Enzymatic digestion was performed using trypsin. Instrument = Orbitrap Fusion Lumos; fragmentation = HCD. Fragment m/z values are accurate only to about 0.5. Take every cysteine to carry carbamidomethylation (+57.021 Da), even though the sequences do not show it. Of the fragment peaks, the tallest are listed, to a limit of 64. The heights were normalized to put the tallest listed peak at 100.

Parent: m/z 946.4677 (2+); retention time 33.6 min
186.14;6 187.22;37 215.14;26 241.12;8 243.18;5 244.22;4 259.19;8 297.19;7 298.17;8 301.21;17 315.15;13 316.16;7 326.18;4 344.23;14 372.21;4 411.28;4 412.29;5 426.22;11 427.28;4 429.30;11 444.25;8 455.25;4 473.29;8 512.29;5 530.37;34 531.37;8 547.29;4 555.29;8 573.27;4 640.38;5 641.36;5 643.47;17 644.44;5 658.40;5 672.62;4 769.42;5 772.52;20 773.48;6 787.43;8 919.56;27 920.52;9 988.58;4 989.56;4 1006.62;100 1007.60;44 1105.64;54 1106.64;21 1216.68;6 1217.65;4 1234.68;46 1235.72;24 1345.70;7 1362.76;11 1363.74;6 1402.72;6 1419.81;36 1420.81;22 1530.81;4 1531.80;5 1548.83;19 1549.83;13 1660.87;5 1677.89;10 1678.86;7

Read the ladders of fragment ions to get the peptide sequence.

A precursor at m/z 946.4677 with charge 2+ means a neutral mass of 1890.921 Da.

Starting from water plus a proton (19.018), the y series reads from the C-terminus:
y2 244.22: +225.20 = a gap that could be K/Q + P
y3 301.21: +56.99 = G
y4 429.30: +128.09 = K/Q
y5 530.37: +101.07 = T
y6 643.47: +113.10 = L/I
y7 772.52: +129.05 = E
y8 919.56: +147.04 = F
y9 1006.62: +87.06 = S
y10 1105.64: +99.02 = V
y11 1234.68: +129.04 = E
y13 1419.81: +185.13 = a gap that could be A + N, or G + K/Q
y14 1548.83: +129.02 = E
y15 1677.89: +129.06 = E
Step from the final y ion to the whole peptide (MH+): 214.04 = a gap that could be D + V, or L/I + T

Stepping through the b ions from the N-terminus, beginning from a proton (1.007):
b2 215.14: +214.13 = a gap that could be D + V, or L/I + T
b3 344.23: +129.09 = E
b4 473.29: +129.06 = E
b6 658.40: +185.11 = a gap that could be A + N, or G + K/Q
b7 787.43: +129.03 = E

Combined: [214.13 Da]EE[185.11 Da]EVSFELT(K/Q)G[225.20 Da]. These steps give only the mass of each gap. Each L may be isoleucine.

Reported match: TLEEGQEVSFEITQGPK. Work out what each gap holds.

Gap 214.13 -> TL (214.132)
Gap 185.11 -> GQ (185.080)
Gap 225.20 -> PK (225.148)
Total: 1890.921 Da calculated, 1890.921 Da from the precursor.

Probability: 99%
Peak identities:
m/z 1006.62: y9
m/z 1105.64: y10
m/z 1234.68: y11
m/z 1007.60: y9 iso1
m/z 187.22: a2
m/z 1419.81: y13
m/z 530.37: y5
m/z 919.56: y8
m/z 215.14: b2
m/z 1235.72: y11 iso1
m/z 1420.81: y13 iso1
m/z 1106.64: y10 iso1
m/z 772.52: y7
m/z 1548.83: y14
m/z 643.47: y6
m/z 301.21: y3
m/z 344.23: b3
m/z 1549.83: y14 iso1
m/z 429.30: y4
m/z 1362.76: y12 or b12
m/z 1677.89: y15
m/z 920.52: y8 iso1
m/z 473.29: b4
m/z 787.43: b7
m/z 531.37: y5 iso1
m/z 1678.86: y15 iso1
m/z 1216.68: y11-H2O
m/z 773.48: y7 iso1
m/z 1402.72: y13-NH3
m/z 769.42: b7-H2O
m/z 412.29: y4-NH3
m/z 644.44: y6 iso1
m/z 1531.80: y14-NH3
m/z 658.40: b6
m/z 1660.87: y15-NH3
m/z 641.36: b6-NH3
m/z 640.38: b6-H2O
m/z 326.18: b3-H2O
m/z 988.58: y9-H2O
m/z 1530.81: y14-H2O
m/z 411.28: y4-H2O
m/z 244.22: y2
m/z 455.25: b4-H2O